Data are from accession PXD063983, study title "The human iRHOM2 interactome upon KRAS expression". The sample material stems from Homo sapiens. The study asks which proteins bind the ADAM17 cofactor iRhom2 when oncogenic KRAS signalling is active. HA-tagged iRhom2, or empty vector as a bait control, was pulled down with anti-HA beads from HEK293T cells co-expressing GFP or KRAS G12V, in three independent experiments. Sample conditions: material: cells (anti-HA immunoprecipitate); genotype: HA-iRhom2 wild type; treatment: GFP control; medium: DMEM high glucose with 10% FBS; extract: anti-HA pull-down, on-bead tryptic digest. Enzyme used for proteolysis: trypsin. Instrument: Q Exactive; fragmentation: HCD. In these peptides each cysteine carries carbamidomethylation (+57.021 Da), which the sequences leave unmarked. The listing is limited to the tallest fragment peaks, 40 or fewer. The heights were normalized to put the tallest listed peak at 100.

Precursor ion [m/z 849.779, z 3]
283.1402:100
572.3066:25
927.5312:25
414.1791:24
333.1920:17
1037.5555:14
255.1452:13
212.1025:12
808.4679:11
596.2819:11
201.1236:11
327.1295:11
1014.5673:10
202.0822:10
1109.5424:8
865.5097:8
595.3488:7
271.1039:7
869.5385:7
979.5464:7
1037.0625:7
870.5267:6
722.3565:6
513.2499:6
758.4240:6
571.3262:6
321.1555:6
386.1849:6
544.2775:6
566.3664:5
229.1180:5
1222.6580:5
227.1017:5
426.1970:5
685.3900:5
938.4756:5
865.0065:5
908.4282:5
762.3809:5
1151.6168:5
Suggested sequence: [+26.0157]-AGQMVTVWAAGAGVAHSPPSTLVWK
Confidence in the match: 0.40
Other contenders: none of these - 0.60
Measured neutral mass: 2546.315 Da
Labelled peaks: 283.1402: b3, 927.5312: y8, 414.1791: b4, 333.1920: y2, 255.1452: a3, 596.2819: b6-H2O, 201.1236: int(VT), 1014.5673: y9, 595.3488: int(PPSTLV), 513.2499: b5, 386.1849: a4, 1222.6580: y11, 1151.6168: y10